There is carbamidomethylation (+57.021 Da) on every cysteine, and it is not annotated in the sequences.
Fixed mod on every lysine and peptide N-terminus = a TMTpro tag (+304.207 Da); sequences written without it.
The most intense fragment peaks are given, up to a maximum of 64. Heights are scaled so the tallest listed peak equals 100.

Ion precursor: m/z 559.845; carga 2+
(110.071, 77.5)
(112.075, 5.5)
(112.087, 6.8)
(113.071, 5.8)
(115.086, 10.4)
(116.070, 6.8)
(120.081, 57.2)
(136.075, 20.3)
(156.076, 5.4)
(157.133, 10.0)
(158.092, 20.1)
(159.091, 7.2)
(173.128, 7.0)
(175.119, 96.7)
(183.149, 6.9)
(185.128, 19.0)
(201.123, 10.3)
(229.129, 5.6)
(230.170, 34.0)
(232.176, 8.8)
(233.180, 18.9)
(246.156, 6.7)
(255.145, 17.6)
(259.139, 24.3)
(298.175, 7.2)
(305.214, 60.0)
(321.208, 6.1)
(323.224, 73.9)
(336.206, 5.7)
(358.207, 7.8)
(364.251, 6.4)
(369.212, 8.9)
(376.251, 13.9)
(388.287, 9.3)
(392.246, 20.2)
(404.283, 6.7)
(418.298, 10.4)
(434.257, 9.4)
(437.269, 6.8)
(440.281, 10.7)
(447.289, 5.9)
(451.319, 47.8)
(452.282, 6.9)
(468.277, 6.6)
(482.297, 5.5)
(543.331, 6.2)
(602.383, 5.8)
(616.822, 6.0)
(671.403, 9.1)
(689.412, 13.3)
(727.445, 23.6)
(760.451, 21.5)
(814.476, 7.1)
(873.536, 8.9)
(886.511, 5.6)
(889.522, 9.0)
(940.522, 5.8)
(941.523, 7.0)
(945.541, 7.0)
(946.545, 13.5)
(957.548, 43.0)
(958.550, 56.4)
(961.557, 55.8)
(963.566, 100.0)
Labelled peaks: y1 at 175.119 | tag ion at 305.214 | y7 at 727.445 | b5 at 760.451 | b1 at 392.246 | y1-17 at 158.092 | b4 at 689.412 | b4-18 at 671.403 | b6 at 873.536 | Imm-R-17 at 112.087 | y2 at 246.156 | a1 at 364.251 | b3 at 602.383 | y2-17 at 229.129
Candidates: {"SPLSALAR": 0.98}
Mods: only the fixed ones; Chemical formula: C43[13C]7H88N12[15N]2O14; Calculated mass: 1117.6780 Da; Share of listed intensity explained: 25%; Backbone bonds with an ion: 6 of 7; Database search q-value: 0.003; Source protein: Myb-binding protein 1A (MYBBP1A, Q9BQG0); Protein positions: 1290-1297; Order not shown by the fragments: P2-L3

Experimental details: The sample is from Homo sapiens. Digestion of the proteins employed trypsin. Setup: Orbitrap Exploris 480, HCD.